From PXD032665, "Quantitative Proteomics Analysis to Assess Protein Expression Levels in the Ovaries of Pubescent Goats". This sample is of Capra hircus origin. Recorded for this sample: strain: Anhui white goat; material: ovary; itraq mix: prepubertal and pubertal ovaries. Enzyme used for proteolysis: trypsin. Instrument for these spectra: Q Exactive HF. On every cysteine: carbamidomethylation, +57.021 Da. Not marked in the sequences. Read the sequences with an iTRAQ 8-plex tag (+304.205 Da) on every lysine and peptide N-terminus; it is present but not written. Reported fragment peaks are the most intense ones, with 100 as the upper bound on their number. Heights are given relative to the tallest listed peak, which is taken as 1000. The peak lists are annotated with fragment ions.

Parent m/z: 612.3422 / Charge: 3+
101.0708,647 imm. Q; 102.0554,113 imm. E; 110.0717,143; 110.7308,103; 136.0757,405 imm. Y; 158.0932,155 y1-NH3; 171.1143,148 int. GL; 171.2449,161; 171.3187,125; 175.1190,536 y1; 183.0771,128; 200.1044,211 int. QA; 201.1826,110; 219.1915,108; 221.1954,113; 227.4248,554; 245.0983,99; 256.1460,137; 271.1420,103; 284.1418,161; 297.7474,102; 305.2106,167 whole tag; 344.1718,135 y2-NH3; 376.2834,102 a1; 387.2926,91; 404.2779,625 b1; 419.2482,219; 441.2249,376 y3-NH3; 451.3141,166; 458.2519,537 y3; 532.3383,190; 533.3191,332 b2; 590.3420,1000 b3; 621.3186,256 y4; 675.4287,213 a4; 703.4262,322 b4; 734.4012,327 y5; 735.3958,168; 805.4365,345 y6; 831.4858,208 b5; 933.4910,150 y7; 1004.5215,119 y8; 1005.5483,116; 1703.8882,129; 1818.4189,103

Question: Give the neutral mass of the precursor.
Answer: Result 1834.005 Da; calc: (m/z − 1.00728) × 3.

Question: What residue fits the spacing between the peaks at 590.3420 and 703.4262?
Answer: Difference 113.0842, in line with leucine or isoleucine (L/I) (residue mass 113.0841).

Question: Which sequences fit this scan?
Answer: VEGLQAQALYPWR
Reliability: 99%
Close rivals: -

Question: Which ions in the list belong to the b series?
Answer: b1, b2, b3, b4 and b5.